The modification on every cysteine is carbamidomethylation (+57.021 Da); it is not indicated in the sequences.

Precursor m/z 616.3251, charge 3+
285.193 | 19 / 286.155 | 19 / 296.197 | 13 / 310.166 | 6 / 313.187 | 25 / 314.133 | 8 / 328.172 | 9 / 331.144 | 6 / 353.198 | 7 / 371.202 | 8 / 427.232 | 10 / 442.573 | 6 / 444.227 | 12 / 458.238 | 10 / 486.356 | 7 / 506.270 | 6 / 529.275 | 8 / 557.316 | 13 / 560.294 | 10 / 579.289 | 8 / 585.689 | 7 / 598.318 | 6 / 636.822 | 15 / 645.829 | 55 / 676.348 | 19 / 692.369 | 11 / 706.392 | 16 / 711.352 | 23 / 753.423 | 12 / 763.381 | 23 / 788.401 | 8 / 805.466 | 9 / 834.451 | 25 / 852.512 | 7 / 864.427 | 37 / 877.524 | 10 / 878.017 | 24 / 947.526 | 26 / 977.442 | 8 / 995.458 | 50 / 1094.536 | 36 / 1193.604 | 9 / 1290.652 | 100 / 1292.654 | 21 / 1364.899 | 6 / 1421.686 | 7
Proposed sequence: IAGAIMPVVMTSFASHSK (secure)
Modifications: none | Formula: C82H135N21O23S2 | Theoretical neutral mass: 1845.9481 Da | Precursor error: +2.9 ppm | Intensity explained: 66% | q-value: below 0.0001 | Observed mass: 1845.953 Da | Order not fixed by the main ion series: I1-A4, H16-K18
Peak assignments:
371.20: y3
458.24: y4
529.28: y5
676.35: y6
763.38: y7
864.43: y8
995.46: y9
1094.54: y10
1193.60: y11
1290.65: y12
645.83: y12 2+
1421.69: y13
711.35: y13 2+
313.19: b4
557.32: b6
753.42: b8
852.51: b9
353.20: y3-H2O
977.44: y9-H2O
636.82: y12-H2O 2+
285.19: a4
296.20: internal-PVV
328.17: internal-MPV

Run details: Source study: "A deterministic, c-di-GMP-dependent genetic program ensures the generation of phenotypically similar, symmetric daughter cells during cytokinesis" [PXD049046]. Organism of origin: Myxococcus xanthus. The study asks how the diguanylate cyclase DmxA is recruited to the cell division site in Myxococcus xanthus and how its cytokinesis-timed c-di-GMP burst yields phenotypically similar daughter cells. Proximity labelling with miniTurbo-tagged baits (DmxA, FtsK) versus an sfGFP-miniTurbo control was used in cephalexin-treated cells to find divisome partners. Cells with biotin 100 µM and cephalexin 35 µg/ml for 4 h; RIPA lysis, streptavidin bead enrichment, on-bead trypsin digest, C18 desalting; nanoLC C18 40 min gradient, Orbitrap Exploris 480, data-dependent acquisition. The peptides come from proteins digested with trypsin. Fragmentation was carried out by HCD, with Orbitrap Exploris 480 as the instrument.